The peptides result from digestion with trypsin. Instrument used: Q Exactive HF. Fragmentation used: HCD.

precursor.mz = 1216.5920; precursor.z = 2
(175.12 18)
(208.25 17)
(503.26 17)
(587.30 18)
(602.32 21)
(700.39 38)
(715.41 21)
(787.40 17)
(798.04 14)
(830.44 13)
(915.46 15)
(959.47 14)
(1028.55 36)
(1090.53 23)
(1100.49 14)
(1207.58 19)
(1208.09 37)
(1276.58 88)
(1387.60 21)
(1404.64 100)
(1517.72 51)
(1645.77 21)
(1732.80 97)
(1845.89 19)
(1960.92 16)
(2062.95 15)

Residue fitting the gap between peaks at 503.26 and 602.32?
Here the gap is 99.06, a match for valine (V) with its residue mass of 99.07.

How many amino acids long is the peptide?
Residue count: 21.

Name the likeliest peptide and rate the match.
  KLETDISQIQGEMEDIVQEAR	strong, 90%

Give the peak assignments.
1404.64,y12
1732.80,y15
1276.58,y11
1517.72,y13
700.39,b6
1208.09,precursor-NH3^2
1028.55,b9
1090.53,y9
1645.77,y14
715.41,y6
1387.60,y12-NH3
602.32,y5
1845.89,y16
1207.58,precursor-H2O^2
587.30,b5
175.12,y1
503.26,y4
1960.92,y17
959.47,y8
830.44,y7

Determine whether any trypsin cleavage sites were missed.
The peptide has 1, after K1.

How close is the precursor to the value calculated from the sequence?
Against the calculated m/z of 1216.6023, the error is -8.5 ppm.

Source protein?
Myosin-4 (MYH4, Q9Y623), residues 1733 to 1753.